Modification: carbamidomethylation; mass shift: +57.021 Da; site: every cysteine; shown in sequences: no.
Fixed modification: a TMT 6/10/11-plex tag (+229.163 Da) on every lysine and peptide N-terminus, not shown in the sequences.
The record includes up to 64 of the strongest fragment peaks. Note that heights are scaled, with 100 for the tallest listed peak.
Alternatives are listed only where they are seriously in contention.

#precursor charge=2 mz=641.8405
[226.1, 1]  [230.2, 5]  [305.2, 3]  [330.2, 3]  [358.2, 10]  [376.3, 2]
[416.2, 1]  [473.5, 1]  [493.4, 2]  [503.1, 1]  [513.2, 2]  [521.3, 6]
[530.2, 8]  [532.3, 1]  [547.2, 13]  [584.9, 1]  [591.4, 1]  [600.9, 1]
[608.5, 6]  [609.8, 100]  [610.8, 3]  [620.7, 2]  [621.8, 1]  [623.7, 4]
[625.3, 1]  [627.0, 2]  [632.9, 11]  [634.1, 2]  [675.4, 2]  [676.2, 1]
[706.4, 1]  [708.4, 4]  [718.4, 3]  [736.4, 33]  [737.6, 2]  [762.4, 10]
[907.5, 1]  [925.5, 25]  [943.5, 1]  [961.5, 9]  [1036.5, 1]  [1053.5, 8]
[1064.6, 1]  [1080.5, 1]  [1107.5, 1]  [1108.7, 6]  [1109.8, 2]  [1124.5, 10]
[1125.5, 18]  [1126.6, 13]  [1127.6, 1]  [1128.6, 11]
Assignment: QYSQPQFR, 0.99
Share of listed intensity explained: 43%
Backbone bonds with an ion: 6 of 7
Protein match: Tissue-type plasminogen activator (PLAT, P00750)
Residues: 303-310
Taxon: Homo sapiens
Measured neutral mass: 1281.666 Da
Order not fixed by the main ion series: P5-Q6
Ion assignments:
- 305.2: y2-NH3
- 330.2: a1
- 358.2: b1
- 521.3: b2
- 530.2: y4-NH3
- 547.2: y4
- 608.5: b3
- 632.9: prec-H2O^2
- 708.4: a4
- 718.4: b4-H2O
- 736.4: b4
- 737.6: b4 M+1
- 762.4: y6
- 925.5: y7
- 961.5: b6
- 1108.7: b7
- 1109.8: b7 M+1

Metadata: In terms of species, the sample is from Homo sapiens. The digestion used trypsin. The instrument was Orbitrap Fusion Lumos, and the fragmentation method was CID. Fragment tolerance: 0.5 m/z.